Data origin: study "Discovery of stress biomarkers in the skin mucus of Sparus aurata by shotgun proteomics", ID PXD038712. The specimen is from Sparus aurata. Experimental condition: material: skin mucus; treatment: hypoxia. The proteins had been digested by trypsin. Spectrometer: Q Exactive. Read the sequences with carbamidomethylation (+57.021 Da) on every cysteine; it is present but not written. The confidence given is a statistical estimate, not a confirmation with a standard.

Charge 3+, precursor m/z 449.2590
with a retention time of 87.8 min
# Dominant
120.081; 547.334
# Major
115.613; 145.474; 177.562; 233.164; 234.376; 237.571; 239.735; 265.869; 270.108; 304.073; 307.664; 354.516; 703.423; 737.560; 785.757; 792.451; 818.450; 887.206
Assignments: 547.334 y4, 703.423 y6 +GV, 818.450 y7 +D, 233.164 a2, 270.108 GPD internal, 120.081 imm F
Matches:
1. FLIGPDGVPFKR - probable
Modifications: none; Molecular formula: C65H100N16O15; Calculated mass: 1344.7554 Da; Mass error: -0.2 ppm; Explained intensity: 49%; Backbone bonds with an ion: 3 of 11; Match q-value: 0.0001; Neutral mass: 1344.755 Da; Order not shown by the fragments: F1-P5, G7-V8, P9-R12